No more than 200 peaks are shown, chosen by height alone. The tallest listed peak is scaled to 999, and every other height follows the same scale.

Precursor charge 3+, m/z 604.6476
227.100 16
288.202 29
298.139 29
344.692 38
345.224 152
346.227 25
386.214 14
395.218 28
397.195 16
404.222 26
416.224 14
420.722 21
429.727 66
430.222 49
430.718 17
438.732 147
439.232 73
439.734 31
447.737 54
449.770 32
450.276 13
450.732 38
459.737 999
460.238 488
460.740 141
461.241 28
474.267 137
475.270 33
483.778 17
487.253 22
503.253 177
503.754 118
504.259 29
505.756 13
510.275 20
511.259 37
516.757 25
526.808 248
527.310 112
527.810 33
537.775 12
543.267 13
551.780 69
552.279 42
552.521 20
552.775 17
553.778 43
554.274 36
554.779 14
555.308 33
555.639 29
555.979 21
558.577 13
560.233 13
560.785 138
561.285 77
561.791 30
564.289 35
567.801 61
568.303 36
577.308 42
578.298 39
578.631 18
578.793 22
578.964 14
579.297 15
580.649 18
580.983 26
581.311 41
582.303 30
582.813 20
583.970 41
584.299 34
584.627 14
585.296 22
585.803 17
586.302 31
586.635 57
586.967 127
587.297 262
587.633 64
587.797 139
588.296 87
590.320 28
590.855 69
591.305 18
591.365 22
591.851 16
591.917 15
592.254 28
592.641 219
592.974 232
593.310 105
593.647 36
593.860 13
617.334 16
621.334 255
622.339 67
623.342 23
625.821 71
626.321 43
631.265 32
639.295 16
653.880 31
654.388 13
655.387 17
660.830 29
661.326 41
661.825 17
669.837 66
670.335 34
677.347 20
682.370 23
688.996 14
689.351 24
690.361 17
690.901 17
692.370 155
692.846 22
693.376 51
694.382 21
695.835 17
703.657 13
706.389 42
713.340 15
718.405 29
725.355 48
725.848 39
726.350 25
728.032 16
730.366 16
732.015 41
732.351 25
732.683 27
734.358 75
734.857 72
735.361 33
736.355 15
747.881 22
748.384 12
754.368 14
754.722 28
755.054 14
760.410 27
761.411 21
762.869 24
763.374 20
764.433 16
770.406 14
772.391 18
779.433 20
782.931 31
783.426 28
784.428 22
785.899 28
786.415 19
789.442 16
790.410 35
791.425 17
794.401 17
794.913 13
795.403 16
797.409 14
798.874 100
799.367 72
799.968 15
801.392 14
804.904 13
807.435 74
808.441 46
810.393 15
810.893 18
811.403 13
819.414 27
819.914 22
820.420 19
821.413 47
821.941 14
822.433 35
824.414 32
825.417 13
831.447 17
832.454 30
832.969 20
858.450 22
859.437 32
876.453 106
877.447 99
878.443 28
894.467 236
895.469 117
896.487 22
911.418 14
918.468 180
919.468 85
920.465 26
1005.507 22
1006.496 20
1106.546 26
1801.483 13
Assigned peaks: int. PQ(deam) at 227.100 | y2 at 288.202 | int. PQ(deam)A at 298.139 | b6-H2O²⁺ at 344.692 | y3 at 345.224 | y3 iso1 at 346.227 | b7-H2O²⁺ at 395.218 | b7²⁺ at 404.222 | b8-H2O²⁺ at 438.732 | b8-H2O²⁺ iso1 at 439.232 | b8-H2O²⁺ iso2 at 439.734 | b8²⁺ at 447.737 | y8-H2O²⁺ at 450.732 | y8²⁺ at 459.737 | y8²⁺ iso1 at 460.238 | y8²⁺ iso2 at 460.740 | y8²⁺ iso3 at 461.241 | y4 at 474.267 | y4 iso1 at 475.270 | b9-H2O²⁺ at 487.253 | y9²⁺ at 503.253 | y9²⁺ iso1 at 503.754 | y9²⁺ iso2 at 504.259 | b10-H2O²⁺ at 551.780 | b10-H2O²⁺ iso1 at 552.279 | y10²⁺ at 553.778 | b10²⁺ at 560.785 | b10²⁺ iso1 at 561.285 | b10²⁺ iso2 at 561.791 | b11-H2O²⁺ at 587.297 | b11-H2O²⁺ iso1 at 587.797 | b11-H2O²⁺ iso2 at 588.296 | y5 at 621.334 | y5 iso1 at 622.339 | y5 iso2 at 623.342 | b12-H2O²⁺ at 660.830 | b12-NH3²⁺ at 661.326 | b12-NH3²⁺ iso1 at 661.825 | b12²⁺ at 669.837 | b12²⁺ iso1 at 670.335 | y6 at 692.370 | y6 iso1 at 693.376 | y6 iso2 at 694.382 | b6 at 706.389 | b13-H2O²⁺ at 725.355 | b13-NH3²⁺ at 725.848 | b13-NH3²⁺ iso1 at 726.350 | b13²⁺ at 734.358 | b13²⁺ iso1 at 734.857 | b13²⁺ iso2 at 735.361 | y13²⁺ at 736.355 | b14²⁺ at 762.869 | b14²⁺ iso1 at 763.374 | y14²⁺ at 785.899 | b7-NH3 at 790.410 | b7 at 807.435 | b7 iso1 at 808.441 | b15-NH3²⁺ at 810.893 | b15²⁺ at 819.414 | b15²⁺ iso1 at 819.914 | b15²⁺ iso2 at 820.420 | y7 at 821.413 | b8-H2O at 876.453 | b8 at 894.467 | b8 iso1 at 895.469 | y8 at 918.468 | y8 iso1 at 919.468 | y8 iso2 at 920.465 | y9 at 1005.507 | y10 at 1106.546
ID: QLVHEVTSPQ(deam)AFEGLR
Confidence in the match: 0.99
Alternatives: none
Modified residues: deamidation on Q10 | Elemental formula: C80H126N22O26 | Mass error: -0.2 ppm | Bond coverage: 12 of 15 | Measured neutral mass: 1810.921 Da | Order taken from the database: Q1-L2, H4-V6

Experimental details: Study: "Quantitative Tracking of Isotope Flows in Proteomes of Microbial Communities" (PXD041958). The study develops a proteomic stable isotope probing method that identifies and quantifies 15N incorporation into thousands of proteins from microbial community samples. It was validated with acid mine drainage biofilm standards of known 15N enrichment and then used to follow 15N flow from established into regrowing biofilms over time. These runs are repeat injections of one dynamic SIP sample at the first time point. Chemoautotrophic acid mine drainage biofilms grown in laboratory bioreactors with (15NH4)2SO4 as nitrogen source; whole-cell protein extract digested and analysed by LC-MS/MS on an LTQ Orbitrap Velos with Orbitrap MS2. Conditions of this sample: organism: acid mine drainage microbial community; material: biofilm; time: time point 0; setting: laboratory bioreactor, 40 °C, aerobic. Peptides were produced with trypsin as the protease. Tandem mass spectra were obtained on LTQ Orbitrap Velos by means of CID fragmentation.